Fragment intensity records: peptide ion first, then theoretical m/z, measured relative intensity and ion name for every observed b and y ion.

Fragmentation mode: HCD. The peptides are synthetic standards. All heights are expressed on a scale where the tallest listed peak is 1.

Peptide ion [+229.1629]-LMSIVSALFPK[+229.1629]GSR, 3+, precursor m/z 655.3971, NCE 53
[175.119,0.29] "y1"
[262.151,0.06] "y2"
[319.172,0.09] "y3"
[343.254,0.75] "b1"
[460.779,0.02] "y6²⁺"
[474.295,0.52] "b2"
[561.327,1.00] "b3"
[596.356,0.01] "y9²⁺"
[674.411,0.45] "b4"
[676.430,0.05] "y4"
[773.479,0.31] "b5"
[860.511,0.14] "b6"
[920.552,0.04] "y6"
[931.548,0.04] "b7"
[1033.636,0.02] "y7"
[1104.673,0.01] "y8"
[1191.701,0.04] "b9"
[1290.773,0.03] "y10"

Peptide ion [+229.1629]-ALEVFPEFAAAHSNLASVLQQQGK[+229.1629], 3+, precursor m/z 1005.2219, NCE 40
[301.207,0.20] "b1"
[376.276,0.14] "y1"
[414.291,0.16] "b2"
[433.297,0.30] "y2"
[543.334,0.63] "b3"
[561.356,0.21] "y3"
[642.402,0.70] "b4"
[689.414,0.20] "y4"
[756.906,0.04] "b12²⁺"
[789.471,1.00] "b5"
[817.473,0.17] "y5"
[819.960,0.01] "y13²⁺"
[857.444,0.07] "b14²⁺"
[886.524,0.02] "b6"
[913.986,0.05] "b15²⁺"
[930.557,0.23] "y6"
[949.504,0.03] "b16²⁺"
[1015.566,0.35] "b7"
[1029.625,0.08] "y7"
[1116.657,0.14] "y8"
[1162.635,0.11] "b8"
[1187.695,0.13] "y9"
[1233.672,0.12] "b9"
[1300.779,0.04] "y10"
[1304.709,0.15] "b10"
[1375.746,0.16] "b11"
[1414.822,0.04] "y11"
[1501.854,0.05] "y12"
[1638.912,0.02] "y13"

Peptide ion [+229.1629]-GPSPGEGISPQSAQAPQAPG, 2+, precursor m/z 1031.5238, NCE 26
[173.092,0.23] "y2"
[244.129,0.19] "y3"
[469.241,0.94] "y5"
[471.276,0.14] "b3"
[540.278,0.18] "y6"
[668.336,0.03] "y7"
[754.393,0.07] "b6"
[924.499,0.32] "b8"
[1011.531,0.51] "b9"
[1051.517,0.06] "y11"
[1236.642,0.12] "b11"
[1323.674,0.07] "b12"
[1394.711,0.15] "b13"
[1522.770,0.34] "b14"
[1593.807,1.00] "b15"

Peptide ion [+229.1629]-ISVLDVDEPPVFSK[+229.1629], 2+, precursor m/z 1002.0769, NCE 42
[343.254,0.73] "b1"
[376.276,0.38] "y1"
[430.286,1.00] "b2"
[463.308,0.43] "y2"
[529.355,0.46] "b3"
[610.376,0.39] "y3"
[642.439,0.20] "b4"
[709.445,0.05] "y4"
[757.466,0.67] "b5"
[806.497,0.21] "y5"
[856.534,0.08] "b6"
[903.550,0.47] "y6"
[971.561,0.30] "b7"
[1032.593,0.04] "y7"
[1100.604,0.12] "b8"
[1147.620,0.02] "y8"
[1197.656,0.01] "b9"
[1246.688,0.02] "y9"

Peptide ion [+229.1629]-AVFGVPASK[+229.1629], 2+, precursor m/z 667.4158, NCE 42
[301.207,1.00] "b1"
[316.202,0.01] "y4²⁺"
[376.276,0.20] "y1"
[400.276,0.53] "b2"
[463.308,0.21] "y2"
[534.345,0.07] "y3"
[547.344,0.22] "b3"
[604.366,0.59] "b4"
[631.398,0.77] "y4"
[703.434,0.20] "b5"
[730.466,0.04] "y5"
[787.488,0.06] "y6"
[871.524,0.01] "b7"
[934.556,0.06] "y7"
[1033.624,0.02] "y8"

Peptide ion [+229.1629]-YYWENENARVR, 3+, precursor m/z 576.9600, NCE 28
[175.119,0.51] "y1"
[251.166,0.06] "y4²⁺"
[274.187,0.09] "y2"
[308.188,0.51] "y5²⁺"
[372.709,0.05] "y6²⁺"
[393.234,0.18] "b1"
[429.731,1.00] "y7²⁺"
[430.288,0.04] "y3"
[501.326,0.04] "y4"
[556.297,0.45] "b2"
[587.292,0.07] "y9²⁺"
[615.369,0.07] "y5"
[668.823,0.14] "y10²⁺"
[728.346,0.27] "b9²⁺"
[742.376,0.36] "b3"
[744.411,0.05] "y6"
[777.881,0.33] "b10²⁺"
[871.419,0.44] "b4"
[985.462,0.07] "b5"
[1114.504,0.10] "b6"

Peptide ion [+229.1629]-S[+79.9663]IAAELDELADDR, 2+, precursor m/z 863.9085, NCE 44
[175.119,0.79] "y1"
[290.146,1.00] "y2"
[397.169,0.14] "b1"
[405.173,0.05] "y3"
[476.210,0.05] "y4"
[510.253,0.03] "b2"
[581.290,0.05] "b3"
[589.294,0.14] "y5"
[652.327,0.04] "b4"
[718.337,0.23] "y6"
[781.369,0.03] "b5"
[833.364,0.05] "y7"
[946.448,0.06] "y8"
[1009.480,0.02] "b7"
[1146.527,0.04] "y10"
[1217.564,0.06] "y11"
[1330.649,0.03] "y12"

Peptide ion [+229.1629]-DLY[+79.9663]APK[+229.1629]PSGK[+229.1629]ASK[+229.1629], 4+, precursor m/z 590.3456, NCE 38
[345.197,0.16] "b1"
[376.276,0.03] "y1"
[378.241,0.01] "y7³⁺"
[446.305,0.02] "y4²⁺"
[458.281,0.05] "b2"
[463.308,0.04] "y2"
[474.816,0.04] "y5²⁺"
[518.332,0.04] "y6²⁺"
[529.678,0.21] "y9³⁺"
[534.345,0.04] "y3"
[553.357,0.07] "y10³⁺"
[566.858,1.00] "y7²⁺"
[609.012,0.02] "b10³⁺"
[613.833,0.51] "b6²⁺"
[632.691,0.01] "b11³⁺"
[634.367,0.03] "y11³⁺"
[672.062,0.10] "y12³⁺"
[701.311,0.05] "b3"
[772.348,0.06] "b4"
[794.013,0.03] "y9²⁺"
[1132.709,0.02] "y7"